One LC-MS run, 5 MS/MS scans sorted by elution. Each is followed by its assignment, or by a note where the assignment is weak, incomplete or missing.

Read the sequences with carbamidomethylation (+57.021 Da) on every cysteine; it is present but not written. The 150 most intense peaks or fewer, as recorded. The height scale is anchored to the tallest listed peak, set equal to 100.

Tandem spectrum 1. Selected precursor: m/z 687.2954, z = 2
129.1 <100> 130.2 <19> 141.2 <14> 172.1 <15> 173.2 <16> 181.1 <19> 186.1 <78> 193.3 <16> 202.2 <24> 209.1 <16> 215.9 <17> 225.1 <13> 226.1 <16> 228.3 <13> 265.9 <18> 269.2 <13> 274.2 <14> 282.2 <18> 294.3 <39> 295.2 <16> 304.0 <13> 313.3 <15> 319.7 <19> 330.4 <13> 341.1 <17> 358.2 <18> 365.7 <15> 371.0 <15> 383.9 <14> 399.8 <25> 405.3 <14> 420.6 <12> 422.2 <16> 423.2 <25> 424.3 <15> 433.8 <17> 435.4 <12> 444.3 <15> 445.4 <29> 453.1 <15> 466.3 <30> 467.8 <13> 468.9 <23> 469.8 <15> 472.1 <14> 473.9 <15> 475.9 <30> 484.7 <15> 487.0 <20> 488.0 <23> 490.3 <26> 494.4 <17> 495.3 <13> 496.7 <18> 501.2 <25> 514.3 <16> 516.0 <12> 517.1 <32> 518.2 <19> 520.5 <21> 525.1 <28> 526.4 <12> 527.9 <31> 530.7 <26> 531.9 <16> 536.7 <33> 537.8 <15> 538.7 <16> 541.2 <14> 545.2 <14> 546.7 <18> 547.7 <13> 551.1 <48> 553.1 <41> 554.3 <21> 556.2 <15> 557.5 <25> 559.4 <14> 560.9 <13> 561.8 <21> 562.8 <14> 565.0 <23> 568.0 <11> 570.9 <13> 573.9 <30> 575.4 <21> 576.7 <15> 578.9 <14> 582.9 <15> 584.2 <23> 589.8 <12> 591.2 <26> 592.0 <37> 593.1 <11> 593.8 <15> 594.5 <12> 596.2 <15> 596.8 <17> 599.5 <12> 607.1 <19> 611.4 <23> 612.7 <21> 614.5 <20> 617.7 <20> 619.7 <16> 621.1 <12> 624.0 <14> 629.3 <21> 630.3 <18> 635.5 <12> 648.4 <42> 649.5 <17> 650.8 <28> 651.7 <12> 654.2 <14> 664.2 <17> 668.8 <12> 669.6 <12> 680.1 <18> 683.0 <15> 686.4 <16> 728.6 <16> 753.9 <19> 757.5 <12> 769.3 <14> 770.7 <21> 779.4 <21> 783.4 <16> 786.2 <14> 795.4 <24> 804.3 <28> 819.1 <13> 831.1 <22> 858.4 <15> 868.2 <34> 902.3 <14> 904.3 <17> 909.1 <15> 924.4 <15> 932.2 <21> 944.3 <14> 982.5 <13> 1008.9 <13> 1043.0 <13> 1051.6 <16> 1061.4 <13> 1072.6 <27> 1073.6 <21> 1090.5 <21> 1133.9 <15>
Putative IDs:
* GKDGNSS(ph)PQEFK (75%)
* GKDGNS(ph)SPQEFK (25%)
Peak identities under the best match: 129.1 -> y1-H2O; 186.1 -> b2; 294.3 -> y2; 341.1 -> b4-NH3; 358.2 -> b4; 423.2 -> y3; 472.1 -> b5; 551.1 -> y4; 648.4 -> y5; 649.5 -> y5 isotope; 804.3 -> y7-H3PO4; 902.3 -> y7; 982.5 -> b10-H3PO4; 1090.5 -> y10-H3PO4

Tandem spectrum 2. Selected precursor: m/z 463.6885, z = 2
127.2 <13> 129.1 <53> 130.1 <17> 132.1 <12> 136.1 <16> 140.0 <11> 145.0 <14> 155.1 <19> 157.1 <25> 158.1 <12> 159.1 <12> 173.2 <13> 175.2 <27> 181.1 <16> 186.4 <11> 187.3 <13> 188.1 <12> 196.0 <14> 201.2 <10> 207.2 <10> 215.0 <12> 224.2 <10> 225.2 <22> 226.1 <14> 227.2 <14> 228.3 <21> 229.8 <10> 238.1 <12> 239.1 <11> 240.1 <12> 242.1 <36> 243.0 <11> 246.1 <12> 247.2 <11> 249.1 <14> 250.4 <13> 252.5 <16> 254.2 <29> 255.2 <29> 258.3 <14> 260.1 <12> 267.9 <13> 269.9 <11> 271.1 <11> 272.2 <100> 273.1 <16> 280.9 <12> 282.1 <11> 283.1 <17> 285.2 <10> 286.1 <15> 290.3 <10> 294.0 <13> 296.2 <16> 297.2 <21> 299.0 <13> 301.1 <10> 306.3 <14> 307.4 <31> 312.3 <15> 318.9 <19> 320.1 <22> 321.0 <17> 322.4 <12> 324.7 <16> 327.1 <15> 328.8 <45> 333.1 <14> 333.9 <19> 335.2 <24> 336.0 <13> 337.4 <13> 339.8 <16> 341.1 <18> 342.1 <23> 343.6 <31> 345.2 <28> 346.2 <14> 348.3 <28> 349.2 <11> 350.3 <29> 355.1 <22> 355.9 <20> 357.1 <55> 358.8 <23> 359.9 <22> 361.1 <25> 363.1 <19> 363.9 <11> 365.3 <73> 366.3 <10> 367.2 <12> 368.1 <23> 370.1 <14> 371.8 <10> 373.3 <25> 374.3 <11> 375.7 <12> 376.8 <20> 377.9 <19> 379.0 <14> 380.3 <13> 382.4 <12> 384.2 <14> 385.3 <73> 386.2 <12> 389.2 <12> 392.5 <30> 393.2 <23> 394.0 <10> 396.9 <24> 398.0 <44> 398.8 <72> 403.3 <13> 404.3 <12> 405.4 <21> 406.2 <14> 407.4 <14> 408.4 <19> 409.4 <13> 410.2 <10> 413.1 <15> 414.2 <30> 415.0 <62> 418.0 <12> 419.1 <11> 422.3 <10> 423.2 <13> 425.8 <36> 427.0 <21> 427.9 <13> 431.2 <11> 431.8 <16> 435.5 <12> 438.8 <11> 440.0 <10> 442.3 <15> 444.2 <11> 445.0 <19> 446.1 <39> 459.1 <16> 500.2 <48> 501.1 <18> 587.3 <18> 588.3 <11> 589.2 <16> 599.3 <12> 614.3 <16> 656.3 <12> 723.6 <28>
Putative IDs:
* DGS(ph)SDIPR (90%)
* DGSS(ph)DIPR (10%)
Peak identities under the best match: 145.0 -> a2; 155.1 -> b2-H2O; 173.2 -> b2; 175.2 -> y1; 242.1 -> b3-H3PO4; 272.2 -> y2; 328.8 -> y6-H3PO4++; 385.3 -> y3; 386.2 -> y3 isotope; 415.0 -> precursor-H3PO4++; 444.2 -> b5-H3PO4; 500.2 -> y4; 501.1 -> y4 isotope; 587.3 -> y5; 656.3 -> y6-H3PO4

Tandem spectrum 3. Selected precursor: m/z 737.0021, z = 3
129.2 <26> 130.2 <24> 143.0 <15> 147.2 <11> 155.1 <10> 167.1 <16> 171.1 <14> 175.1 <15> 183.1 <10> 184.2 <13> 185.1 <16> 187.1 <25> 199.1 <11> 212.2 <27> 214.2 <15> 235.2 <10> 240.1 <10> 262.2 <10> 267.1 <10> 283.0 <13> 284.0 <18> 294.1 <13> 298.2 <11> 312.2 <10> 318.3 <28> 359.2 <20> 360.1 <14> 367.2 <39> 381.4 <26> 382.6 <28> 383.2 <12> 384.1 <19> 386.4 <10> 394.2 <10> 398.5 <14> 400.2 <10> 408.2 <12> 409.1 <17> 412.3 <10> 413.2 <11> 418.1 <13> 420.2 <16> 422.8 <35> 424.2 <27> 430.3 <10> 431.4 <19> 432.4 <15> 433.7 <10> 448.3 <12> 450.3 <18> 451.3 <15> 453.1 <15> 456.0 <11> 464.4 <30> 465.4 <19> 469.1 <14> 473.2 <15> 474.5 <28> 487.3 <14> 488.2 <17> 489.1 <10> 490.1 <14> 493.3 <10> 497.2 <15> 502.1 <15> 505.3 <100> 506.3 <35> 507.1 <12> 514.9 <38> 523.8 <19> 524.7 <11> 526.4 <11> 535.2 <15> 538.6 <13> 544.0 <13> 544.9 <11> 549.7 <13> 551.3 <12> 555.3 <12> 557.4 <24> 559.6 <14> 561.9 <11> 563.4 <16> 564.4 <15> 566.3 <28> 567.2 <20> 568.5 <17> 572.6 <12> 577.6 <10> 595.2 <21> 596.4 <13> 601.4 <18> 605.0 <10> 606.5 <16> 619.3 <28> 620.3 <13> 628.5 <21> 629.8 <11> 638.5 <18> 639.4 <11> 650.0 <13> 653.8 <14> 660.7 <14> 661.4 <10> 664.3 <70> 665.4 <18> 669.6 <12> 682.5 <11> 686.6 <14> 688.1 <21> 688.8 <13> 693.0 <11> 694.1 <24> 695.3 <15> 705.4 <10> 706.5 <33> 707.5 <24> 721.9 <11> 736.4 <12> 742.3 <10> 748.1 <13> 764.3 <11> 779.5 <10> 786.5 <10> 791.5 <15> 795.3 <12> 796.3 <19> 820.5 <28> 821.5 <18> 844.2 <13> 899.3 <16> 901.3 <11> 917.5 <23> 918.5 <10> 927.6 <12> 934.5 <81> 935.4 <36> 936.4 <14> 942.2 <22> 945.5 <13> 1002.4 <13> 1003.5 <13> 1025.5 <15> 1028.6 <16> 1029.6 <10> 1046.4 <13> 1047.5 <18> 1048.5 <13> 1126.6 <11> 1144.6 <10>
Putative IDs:
* RGS(ph)TIS(ph)PTTTINNSNPNFK (50%)
* RGST(ph)IS(ph)PTTTINNSNPNFK (30%)
Peak identities under the best match: 129.2 -> a1 or y1-H2O; 147.2 -> y1; 214.2 -> b2; 408.2 -> y3; 487.3 -> y4-H2O; 505.3 -> y4; 506.3 -> y4 isotope; 595.2 -> b5; 619.3 -> y5; 620.3 -> y5 isotope; 638.5 -> b11++; 664.3 -> b6-H3PO4; 665.4 -> b6-H3PO4 isotope; 706.5 -> y6; 820.5 -> y7; 821.5 -> y7 isotope; 917.5 -> y8-NH3; 918.5 -> y8-NH3 isotope; 934.5 -> y8; 935.4 -> y8 isotope; 1047.5 -> y9; 1048.5 -> y9 isotope

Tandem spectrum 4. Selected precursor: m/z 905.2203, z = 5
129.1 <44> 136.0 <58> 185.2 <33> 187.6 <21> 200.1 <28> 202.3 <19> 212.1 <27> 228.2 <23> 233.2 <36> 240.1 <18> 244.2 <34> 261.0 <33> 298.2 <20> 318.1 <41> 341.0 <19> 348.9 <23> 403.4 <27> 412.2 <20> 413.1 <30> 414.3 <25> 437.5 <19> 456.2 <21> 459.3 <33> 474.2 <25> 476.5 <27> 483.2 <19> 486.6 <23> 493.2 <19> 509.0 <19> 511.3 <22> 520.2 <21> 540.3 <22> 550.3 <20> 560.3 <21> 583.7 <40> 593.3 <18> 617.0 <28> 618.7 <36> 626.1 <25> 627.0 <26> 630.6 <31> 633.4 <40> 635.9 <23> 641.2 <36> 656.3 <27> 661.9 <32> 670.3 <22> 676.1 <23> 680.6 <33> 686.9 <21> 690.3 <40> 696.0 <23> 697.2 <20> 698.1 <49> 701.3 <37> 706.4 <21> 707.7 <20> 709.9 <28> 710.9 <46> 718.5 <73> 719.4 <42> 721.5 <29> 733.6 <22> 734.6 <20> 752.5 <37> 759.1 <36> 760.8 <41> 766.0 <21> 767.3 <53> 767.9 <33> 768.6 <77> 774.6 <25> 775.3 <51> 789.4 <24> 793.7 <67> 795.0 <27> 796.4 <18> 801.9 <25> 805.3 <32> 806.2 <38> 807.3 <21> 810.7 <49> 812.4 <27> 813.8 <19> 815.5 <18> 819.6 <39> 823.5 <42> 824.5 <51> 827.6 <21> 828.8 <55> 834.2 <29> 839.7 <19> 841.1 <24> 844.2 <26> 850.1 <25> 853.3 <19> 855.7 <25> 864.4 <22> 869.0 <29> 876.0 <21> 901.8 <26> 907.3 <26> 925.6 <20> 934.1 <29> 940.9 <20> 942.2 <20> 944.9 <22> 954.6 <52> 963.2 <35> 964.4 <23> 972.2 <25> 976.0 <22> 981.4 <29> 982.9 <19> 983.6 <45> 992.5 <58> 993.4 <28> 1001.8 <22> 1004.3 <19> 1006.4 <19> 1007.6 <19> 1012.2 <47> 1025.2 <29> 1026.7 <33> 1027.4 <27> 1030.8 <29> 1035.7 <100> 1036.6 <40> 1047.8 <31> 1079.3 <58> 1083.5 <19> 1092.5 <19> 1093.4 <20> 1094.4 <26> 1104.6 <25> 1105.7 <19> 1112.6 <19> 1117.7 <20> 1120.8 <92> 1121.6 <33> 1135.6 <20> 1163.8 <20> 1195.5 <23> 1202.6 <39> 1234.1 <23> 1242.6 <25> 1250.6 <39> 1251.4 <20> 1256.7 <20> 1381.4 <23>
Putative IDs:
* SNSMAS(ph)HHFPNENIVYNPYGISPNHARPDTAFADTLNTNK (35%)
* S(ph)NSMASHHFPNENIVYNPYGISPNHARPDTAFADTLNTNK (30%)
* SNS(ph)MASHHFPNENIVYNPYGISPNHARPDTAFADTLNTNK (30%)
Peak identities under the best match: 129.1 -> y1-H2O; 136.0 -> immonium Y; 261.0 -> y2 or a3; 560.3 -> b6-H3PO4; 690.3 -> y6; 697.2 -> b7-H3PO4; 718.5 -> b13-H3PO4++; 805.3 -> y7; 901.8 -> precursor-H2O^5; 1035.7 -> y19++ or y28+++; 1079.3 -> b9; 1094.4 -> y10; 1120.8 -> y21++; 1195.5 -> y11; 1202.6 -> y22++; 1250.6 -> y23++

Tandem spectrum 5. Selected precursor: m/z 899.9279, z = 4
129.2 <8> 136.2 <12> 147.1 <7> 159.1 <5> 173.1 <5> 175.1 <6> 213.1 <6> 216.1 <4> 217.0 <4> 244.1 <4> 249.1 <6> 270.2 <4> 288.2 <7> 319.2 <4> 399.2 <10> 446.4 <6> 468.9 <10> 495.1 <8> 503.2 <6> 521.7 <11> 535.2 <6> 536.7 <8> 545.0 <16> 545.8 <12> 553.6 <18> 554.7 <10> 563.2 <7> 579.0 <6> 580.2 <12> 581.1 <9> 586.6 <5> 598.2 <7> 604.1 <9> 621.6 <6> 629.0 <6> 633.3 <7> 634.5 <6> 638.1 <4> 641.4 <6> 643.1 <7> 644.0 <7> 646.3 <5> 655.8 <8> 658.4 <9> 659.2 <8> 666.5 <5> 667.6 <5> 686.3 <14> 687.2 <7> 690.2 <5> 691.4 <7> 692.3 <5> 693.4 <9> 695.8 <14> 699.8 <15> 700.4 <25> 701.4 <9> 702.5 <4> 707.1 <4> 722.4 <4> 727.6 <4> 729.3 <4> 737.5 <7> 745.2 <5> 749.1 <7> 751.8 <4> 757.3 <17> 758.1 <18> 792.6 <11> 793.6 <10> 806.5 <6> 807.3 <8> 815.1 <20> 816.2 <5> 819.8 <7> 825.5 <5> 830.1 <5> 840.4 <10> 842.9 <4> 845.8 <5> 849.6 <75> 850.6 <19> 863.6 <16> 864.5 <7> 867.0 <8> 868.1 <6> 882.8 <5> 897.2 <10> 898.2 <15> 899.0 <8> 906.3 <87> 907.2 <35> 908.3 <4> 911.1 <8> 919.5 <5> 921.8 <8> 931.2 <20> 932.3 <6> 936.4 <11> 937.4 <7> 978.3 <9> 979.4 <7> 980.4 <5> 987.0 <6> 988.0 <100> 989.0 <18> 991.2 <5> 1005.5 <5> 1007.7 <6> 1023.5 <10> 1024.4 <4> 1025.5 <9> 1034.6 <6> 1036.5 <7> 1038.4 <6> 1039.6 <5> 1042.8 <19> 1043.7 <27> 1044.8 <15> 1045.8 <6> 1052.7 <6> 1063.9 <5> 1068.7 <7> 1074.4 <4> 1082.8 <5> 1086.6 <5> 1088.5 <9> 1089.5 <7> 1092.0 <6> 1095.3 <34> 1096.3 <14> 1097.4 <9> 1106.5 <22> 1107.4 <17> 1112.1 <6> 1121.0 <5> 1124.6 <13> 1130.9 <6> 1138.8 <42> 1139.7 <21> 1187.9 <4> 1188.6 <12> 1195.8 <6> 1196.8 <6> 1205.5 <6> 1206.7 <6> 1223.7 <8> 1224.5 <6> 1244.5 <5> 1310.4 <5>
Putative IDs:
* VNNDHINESTVSSQYLS(ph)DDNELSLRPATERI (95%)
Peak identities: 136.2 -> immonium Y; 288.2 -> y2; 399.2 -> y3-H2O; 468.9 -> b8++; 580.2 -> b5; 655.8 -> b12++; 686.3 -> y6; 687.2 -> y6 isotope; 693.4 -> b6; 699.8 -> y12++ or b13++; 807.3 -> b7; 815.1 -> y14++; 849.6 -> y15-H3PO4++; 906.3 -> y16-H3PO4++; 936.4 -> b8; 937.4 -> b8 isotope; 1023.5 -> b9; 1024.4 -> b9 isotope; 1025.5 -> y9-NH3; 1042.8 -> b18++ or y9; 1095.3 -> y19-H3PO4++; 1106.5 -> b10-H2O; 1107.4 -> b10-H2O isotope; 1124.6 -> b10; 1138.8 -> y20-H3PO4++; 1223.7 -> b11; 1224.5 -> b11 isotope

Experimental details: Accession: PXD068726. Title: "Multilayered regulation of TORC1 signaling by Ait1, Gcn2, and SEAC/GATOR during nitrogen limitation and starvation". Organism of origin: Saccharomyces cerevisiae. The study examines how the TORC1 regulators Ait1, Gcn2 and SEAC/GATOR tune TORC1 signalling in budding yeast as cells shift from glutamine to proline medium and then to complete nitrogen starvation. Phosphoproteomics, with total protein measured from the enrichment flow-through, is compared across mutant strains and nitrogen conditions. Proteins reduced/alkylated (TCEP, iodoacetamide), digested with LysC then trypsin, C18 desalted, phosphopeptides enriched with Ti(IV)-IMAC (flow-through kept for total protein); label-free LC-MS/MS on Orbitrap Fusion Lumos. Digestion: trypsin. The spectra were recorded on Orbitrap Fusion Lumos. Fragment tolerance: 0.5 m/z.